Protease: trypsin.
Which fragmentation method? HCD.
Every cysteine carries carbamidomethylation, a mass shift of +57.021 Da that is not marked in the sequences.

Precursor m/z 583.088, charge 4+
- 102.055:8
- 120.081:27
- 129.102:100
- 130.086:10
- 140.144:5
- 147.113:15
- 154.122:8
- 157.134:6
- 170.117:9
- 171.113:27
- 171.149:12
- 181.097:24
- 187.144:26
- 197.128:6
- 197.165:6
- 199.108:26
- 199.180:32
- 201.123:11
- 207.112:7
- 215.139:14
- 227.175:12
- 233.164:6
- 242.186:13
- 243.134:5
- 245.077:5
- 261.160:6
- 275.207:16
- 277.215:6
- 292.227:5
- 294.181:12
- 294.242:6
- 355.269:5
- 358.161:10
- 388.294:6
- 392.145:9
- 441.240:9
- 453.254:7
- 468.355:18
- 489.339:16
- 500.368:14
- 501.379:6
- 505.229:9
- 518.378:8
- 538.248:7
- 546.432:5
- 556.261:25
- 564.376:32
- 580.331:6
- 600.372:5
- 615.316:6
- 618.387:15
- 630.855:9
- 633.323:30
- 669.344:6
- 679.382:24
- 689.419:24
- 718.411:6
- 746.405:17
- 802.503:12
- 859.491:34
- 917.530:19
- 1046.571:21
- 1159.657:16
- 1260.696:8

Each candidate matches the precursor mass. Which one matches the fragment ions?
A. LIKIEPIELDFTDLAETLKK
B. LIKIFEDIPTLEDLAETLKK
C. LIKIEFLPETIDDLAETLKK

B fits best. Matching b and y ions: 11 for A, 19 for B and 11 for C.

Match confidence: 0.99
Peak identities:
mz,ion
147.113,y1
275.207,y2
388.294,y3
489.339,y4
618.387,y5
689.419,y6
802.503,y7
917.530,y8
1046.571,y9
1159.657,y10
580.331,y10^2
1260.696,y11
630.855,y11^2
679.382,y12^2
453.254,y12^3
227.175,b2
355.269,b3
468.355,b4
859.491,b7
129.102,y1-18
130.086,y1-17
600.372,y5-18
199.180,a2
358.161,int. EDI
392.145,int. FED
505.229,int. IFED
556.261,int. PTLED
669.344,int. PTLEDL
102.055,imm E
120.081,imm F